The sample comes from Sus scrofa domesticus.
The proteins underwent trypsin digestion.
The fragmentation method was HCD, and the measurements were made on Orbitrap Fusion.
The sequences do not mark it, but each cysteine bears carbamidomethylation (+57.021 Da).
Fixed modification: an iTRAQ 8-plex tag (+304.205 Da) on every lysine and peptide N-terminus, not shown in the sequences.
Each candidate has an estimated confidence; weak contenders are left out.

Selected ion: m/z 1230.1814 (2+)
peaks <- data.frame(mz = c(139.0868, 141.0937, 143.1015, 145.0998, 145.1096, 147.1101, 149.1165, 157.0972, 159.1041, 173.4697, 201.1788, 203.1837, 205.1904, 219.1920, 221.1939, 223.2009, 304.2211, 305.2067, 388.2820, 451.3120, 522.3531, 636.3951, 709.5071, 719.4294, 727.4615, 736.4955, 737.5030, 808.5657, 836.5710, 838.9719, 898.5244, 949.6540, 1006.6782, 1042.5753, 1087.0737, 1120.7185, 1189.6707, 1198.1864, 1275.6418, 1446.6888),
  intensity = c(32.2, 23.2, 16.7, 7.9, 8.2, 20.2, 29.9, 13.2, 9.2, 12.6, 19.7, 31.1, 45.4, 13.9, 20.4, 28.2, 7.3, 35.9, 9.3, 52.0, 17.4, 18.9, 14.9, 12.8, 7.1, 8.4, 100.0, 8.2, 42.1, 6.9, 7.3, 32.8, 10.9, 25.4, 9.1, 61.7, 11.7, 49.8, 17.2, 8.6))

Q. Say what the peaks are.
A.
- 451.3120: y1+
- 522.3531: y2+
- 636.3951: y3+
- 737.5030: b1+
- 836.5710: b2+
- 949.6540: b3+
- 1006.6782: b4+
- 1120.7185: b5+
- 838.9719: b10++
- 719.4294: y4-CH4SO+
- 1275.6418: y9-CH4SO+
- 1446.6888: y11-CH4SO+
- 709.5071: a1+
- 808.5657: a2+

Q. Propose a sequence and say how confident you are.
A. KVLGNPSNEEM[Oxidation]NAK (very high)

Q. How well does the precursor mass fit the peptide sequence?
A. Expected m/z 1230.1882; deviation -5.5 ppm.